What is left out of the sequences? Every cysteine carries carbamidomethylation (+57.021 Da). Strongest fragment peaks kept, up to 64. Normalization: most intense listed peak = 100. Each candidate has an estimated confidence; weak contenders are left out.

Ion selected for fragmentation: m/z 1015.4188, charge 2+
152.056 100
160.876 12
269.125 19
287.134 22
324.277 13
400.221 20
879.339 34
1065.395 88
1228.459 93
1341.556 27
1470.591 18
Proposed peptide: ATNLCELYADGNDDDSEK
Certainty: 90%
Also possible: none in contention
Elemental formula: C81H124N22O37S
Theoretical neutral mass: 2028.8218 Da
Intensity explained: 72%
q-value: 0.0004
From protein: GTP-binding protein cgp-1 (cgp-1, Q18905)
Neutral mass: 2028.823 Da
Marked peaks: b3-H2O+ 269.125, b3+ 287.134, b4+ 400.221, y8+ 879.339, y10+ 1065.395, y11+ 1228.459, y12+ 1341.556, y13+ 1470.591

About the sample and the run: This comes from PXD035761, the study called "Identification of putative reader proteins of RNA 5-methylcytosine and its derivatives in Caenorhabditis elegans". Biological source: Caenorhabditis elegans. Recorded for this sample: material: whole worm lysate, RNA bait pulldown; time: gravid adult; medium: NGM plates with E. coli HB101. Digestion: trypsin. MS used: Q Exactive. Fragment peaks have been charge-reduced to 1+ wherever their charge could be determined.